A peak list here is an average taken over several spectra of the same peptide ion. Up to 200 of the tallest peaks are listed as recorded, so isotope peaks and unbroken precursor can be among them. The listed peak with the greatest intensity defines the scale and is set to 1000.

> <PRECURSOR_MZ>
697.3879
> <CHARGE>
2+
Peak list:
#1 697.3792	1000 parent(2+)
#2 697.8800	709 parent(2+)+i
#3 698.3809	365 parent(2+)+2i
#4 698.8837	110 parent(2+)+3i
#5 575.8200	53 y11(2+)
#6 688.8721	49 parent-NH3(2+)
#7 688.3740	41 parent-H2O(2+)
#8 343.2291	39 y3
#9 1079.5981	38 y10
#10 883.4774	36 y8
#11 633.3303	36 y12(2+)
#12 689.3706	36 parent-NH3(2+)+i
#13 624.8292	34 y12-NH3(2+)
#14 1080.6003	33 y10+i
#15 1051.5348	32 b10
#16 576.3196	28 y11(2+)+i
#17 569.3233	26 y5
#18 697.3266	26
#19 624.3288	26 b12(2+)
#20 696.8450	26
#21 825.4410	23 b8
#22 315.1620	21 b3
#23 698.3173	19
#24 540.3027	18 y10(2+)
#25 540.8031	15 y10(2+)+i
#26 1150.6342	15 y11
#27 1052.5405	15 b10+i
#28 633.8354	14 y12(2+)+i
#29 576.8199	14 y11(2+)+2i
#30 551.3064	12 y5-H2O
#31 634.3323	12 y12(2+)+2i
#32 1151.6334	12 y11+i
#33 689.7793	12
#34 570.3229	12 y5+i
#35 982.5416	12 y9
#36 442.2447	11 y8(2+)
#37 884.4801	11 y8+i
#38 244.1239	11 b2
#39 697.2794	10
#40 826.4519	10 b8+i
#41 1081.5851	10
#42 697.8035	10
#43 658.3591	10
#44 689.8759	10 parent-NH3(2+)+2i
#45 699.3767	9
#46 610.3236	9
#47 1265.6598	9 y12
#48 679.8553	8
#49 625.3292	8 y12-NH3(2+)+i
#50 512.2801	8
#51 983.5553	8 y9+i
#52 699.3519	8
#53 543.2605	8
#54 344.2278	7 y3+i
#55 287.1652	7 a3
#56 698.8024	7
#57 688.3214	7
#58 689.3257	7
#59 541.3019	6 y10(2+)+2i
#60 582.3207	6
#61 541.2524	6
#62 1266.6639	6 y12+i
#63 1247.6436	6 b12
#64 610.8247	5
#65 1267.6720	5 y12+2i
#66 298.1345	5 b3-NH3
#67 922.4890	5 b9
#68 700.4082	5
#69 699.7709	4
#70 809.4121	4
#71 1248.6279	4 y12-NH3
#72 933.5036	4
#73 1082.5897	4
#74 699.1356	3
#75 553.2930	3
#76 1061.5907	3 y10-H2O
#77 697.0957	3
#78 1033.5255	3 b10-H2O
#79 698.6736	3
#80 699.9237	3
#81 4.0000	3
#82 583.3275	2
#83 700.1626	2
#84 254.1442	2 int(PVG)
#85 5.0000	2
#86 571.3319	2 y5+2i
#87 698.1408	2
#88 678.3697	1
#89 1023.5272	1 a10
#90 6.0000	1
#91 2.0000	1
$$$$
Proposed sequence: KDAPVGEKPEPVK
ID confidence: confident, 99%
Modified residues: none | Matched intensity: 92% | Backbone bonds with an ion: 9 of 12

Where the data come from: Source species: Zea mays. Peptides were fragmented with CID.